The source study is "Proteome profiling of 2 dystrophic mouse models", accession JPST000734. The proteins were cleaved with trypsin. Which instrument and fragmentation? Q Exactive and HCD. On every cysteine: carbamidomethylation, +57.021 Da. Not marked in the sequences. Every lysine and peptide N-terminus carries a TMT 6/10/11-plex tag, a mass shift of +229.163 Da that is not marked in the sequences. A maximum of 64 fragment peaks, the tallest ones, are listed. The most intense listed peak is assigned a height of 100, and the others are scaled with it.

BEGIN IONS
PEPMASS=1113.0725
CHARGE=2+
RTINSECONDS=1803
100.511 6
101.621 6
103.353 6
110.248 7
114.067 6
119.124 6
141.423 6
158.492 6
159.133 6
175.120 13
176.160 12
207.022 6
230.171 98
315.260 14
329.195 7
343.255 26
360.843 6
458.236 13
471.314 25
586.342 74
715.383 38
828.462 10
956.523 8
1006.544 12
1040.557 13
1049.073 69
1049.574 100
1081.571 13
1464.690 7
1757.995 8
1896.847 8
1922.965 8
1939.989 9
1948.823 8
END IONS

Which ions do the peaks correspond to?
175.120 -> y1 +R, 343.255 -> b1 +L, 471.314 -> b2 +Q, 586.342 -> b3 +D, 715.383 -> b4 +E, 828.462 -> b5 +I, 956.523 -> b6 +Q, 329.195 -> y3-CH4SO, 458.236 -> y4-CH4SO, 315.260 -> a1, 230.171 -> cleaved tag

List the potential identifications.
LQDEIQNM(+15.99)KEEM(+15.99)AR (prob. 0.99)

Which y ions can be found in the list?
y1.

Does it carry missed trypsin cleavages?
The enzyme failed to cut after K9, giving a count of 1.

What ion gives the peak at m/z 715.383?
At m/z 715.383: b4, corresponding to the first 4 residues (LQDE), charge 1+.